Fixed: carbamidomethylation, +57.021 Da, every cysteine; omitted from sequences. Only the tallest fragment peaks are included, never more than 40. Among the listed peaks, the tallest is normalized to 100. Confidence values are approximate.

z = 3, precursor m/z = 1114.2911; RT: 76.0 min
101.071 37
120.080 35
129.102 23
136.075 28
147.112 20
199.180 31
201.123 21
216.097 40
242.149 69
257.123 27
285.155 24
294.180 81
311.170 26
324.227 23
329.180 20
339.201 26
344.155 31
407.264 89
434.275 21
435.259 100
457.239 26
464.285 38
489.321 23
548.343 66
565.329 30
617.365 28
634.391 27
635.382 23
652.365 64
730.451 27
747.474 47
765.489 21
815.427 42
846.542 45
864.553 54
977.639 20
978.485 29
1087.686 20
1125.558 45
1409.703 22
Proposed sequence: QPIIISIVLQLSQQLSGINAVFYYSTGIFK
Probability: 0.90
Formula: C158H250N36O43
Calculated mass: 3339.8483 Da
Mass error: +1.0 ppm
Bonds covered: 14 of 29
Precursor neutral mass: 3339.851 Da
Order taken from the database: Q1-I3, I4-I7, Q10-I18, N19-V21
Annotated peaks: b4-NH3+ = 435.26 | y3+ = 407.26 | y2+ = 294.18 | int(LQ) = 242.15 | b5-NH3+ = 548.34 | y6+ = 652.37 | b8+ = 864.55 | b7-H2O+ = 747.47 | b8-H2O+ = 846.54 | y9+ = 1125.56 | y7+ = 815.43 | int(SQ) = 216.10 | y4+ = 464.29 | a1+ = 101.07 | immonium F = 120.08 | int(SQQ) = 344.16 | y5+ = 565.33 | y8+ = 978.49 | immonium Y = 136.08 | int(QQ) = 257.12 | b6-H2O+ = 634.39 | b3+ = 339.20 | int(QLSQ) = 457.24 | int(QLS-H2O) = 311.17 | int(GIN) = 285.16 | y1-H2O+ = 129.10 | int(PII) = 324.23 | y12+ = 1409.70 | b7+ = 765.49 | int(IS) = 201.12 | b4-H2O+ = 434.28 | b10-H2O+ = 1087.69 | b9+ = 977.64 | y1+ = 147.11 | int(QLS) = 329.18

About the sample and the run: Taxon: Homo sapiens. Sample details: material: ejaculated spermatozoa. Protein digestion was performed with trypsin. Peptide fragmentation: HCD.